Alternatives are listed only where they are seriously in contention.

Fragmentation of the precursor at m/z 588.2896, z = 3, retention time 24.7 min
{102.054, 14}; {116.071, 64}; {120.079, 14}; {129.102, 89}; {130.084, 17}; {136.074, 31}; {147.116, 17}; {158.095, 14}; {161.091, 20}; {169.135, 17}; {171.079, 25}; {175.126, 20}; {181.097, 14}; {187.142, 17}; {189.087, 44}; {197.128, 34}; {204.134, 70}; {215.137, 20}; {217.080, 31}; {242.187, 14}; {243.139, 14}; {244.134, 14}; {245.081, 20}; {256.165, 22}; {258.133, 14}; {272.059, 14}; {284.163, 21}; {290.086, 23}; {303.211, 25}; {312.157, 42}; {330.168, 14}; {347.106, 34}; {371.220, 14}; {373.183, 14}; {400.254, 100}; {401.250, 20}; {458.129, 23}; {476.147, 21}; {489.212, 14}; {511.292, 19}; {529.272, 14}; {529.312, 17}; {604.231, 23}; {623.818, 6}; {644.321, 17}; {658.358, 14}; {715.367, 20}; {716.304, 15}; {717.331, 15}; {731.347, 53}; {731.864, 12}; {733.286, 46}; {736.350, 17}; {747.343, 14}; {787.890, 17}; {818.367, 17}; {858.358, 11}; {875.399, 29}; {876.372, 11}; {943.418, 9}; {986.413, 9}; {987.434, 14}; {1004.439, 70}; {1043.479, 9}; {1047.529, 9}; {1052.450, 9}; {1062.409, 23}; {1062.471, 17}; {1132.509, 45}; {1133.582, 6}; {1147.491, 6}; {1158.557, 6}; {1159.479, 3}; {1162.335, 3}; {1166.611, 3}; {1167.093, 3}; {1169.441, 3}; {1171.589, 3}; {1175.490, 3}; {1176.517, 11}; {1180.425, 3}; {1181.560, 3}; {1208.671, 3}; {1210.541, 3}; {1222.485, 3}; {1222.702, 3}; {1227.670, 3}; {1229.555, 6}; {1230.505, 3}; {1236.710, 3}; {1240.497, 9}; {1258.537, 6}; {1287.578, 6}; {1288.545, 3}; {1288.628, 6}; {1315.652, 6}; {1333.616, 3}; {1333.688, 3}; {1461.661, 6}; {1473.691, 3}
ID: STISEIKEC(cam)ADEPVGK - very strong
Modified residues: carbamidomethylation on C9
Error: +0.8 ppm
Observed mass: 1761.847 Da
Peak assignments:
| m/z | ion |
|---|---|
| 102.054 | Imm-E |
| 129.102 | y1-18 |
| 130.084 | y1-17 |
| 161.091 | a2 |
| 171.079 | b2-18 |
| 189.087 | b2 |
| 204.134 | y2 |
| 284.163 | b3-18 |
| 400.254 | y4 |
| 476.147 | internal EC(cam)AD |
| 489.212 | internal KEC(cam)A |
| 511.292 | y5-18 |
| 644.321 | y6 |
| 715.367 | y7 |
| 731.347 | y13^2 |
| 787.890 | y14^2 |
| 858.358 | y8-17 |
| 875.399 | y8 |
| 986.413 | y9-18 |
| 1004.439 | y9 |
| 1132.509 | y10 |
| 1461.661 | y13 |

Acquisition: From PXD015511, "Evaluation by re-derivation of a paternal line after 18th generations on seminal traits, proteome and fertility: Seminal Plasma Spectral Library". The sample was obtained from Oryctolagus cuniculus. Conditions of this sample: strain: paternal line R; material: seminal plasma; extract: 1D SDS-PAGE gel slices, in-gel trypsin digest. Proteins were subjected to digestion with trypsin. Instrument: TripleTOF 5600.